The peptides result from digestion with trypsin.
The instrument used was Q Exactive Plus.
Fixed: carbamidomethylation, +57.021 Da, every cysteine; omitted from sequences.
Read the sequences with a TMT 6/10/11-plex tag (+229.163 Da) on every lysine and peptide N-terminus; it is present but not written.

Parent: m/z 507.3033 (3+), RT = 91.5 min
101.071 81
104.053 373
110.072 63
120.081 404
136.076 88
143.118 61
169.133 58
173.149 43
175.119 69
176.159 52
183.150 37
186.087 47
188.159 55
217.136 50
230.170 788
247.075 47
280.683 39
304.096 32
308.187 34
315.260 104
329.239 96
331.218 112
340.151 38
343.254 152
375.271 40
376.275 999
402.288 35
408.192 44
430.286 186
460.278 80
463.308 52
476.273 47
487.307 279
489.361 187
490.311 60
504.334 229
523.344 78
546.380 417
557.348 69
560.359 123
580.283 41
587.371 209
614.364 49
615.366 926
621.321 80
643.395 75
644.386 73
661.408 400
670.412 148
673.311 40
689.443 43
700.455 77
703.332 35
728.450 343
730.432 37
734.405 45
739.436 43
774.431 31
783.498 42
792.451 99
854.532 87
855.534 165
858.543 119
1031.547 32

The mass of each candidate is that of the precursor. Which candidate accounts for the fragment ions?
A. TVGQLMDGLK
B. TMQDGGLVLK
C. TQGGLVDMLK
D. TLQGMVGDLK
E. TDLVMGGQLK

TVGQLMDGLK, candidate A. Matching b and y ions: 11 for A, 4 for B, 4 for C, 5 for D and 4 for E.

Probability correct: 99%
Fragment ions: y1 376.275; y2 489.361; y3 546.380; y4 661.408; y5 792.451; b1 331.218; b2 430.286; b3 487.307; b4 615.366; b5 728.450; b8 1031.547; y4-18 643.395; y4-17 644.386; y5-18 774.431; a2 402.288; a4 587.371; a5 700.455; int(GQ) 186.087; int(MD) 247.075; int(MDG) 304.096; Imm-Q 101.071; Imm-M 104.053; whole tag 230.170